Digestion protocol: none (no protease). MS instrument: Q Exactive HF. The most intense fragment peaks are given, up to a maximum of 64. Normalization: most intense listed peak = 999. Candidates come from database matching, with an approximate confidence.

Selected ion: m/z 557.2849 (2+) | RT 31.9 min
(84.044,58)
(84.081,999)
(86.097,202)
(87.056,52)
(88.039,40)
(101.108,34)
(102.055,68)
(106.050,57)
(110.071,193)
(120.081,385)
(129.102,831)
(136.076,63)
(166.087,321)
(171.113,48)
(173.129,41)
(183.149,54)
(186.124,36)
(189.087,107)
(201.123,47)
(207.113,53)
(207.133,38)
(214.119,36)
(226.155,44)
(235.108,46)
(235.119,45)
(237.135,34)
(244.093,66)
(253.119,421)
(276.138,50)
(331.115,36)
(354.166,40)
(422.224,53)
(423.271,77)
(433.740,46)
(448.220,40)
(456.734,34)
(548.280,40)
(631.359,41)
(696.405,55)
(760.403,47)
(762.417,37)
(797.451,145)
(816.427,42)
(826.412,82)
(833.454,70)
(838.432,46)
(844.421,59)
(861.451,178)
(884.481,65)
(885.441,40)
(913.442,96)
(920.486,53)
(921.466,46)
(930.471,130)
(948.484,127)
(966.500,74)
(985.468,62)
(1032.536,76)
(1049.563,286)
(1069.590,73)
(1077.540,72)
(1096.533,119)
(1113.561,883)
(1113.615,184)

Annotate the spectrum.
y1 at 166.087, y2 at 253.119, y3 at 354.166, y7 at 838.432, y8 at 985.468, b2 at 276.138, b5 at 631.359, b6 at 760.403, b7 at 861.451, b8 at 948.484, y2-H2O at 235.108, y8-CH4SO at 921.466, b6-CH4SO at 696.405, b7-CH4SO at 797.451, b7-NH3 at 844.421, b7-H2O 2+ at 422.224, b8-CH4SO at 884.481, b8-H2O at 930.471, a1 at 101.108, a7 at 833.454, a8 at 920.486, precursor-H2O 2+ at 548.280, precursor at 1113.561, Imm-E-H2O at 84.044, Imm-K-NH3 at 84.081, Imm-L/I at 86.097, Imm-N at 87.056, Imm-E at 102.055, Imm-F at 120.081

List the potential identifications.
{"KM(ox)KLNETSF": "99%"}

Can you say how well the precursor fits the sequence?
Since the calculated m/z is 557.2841, the error works out to +1.5 ppm.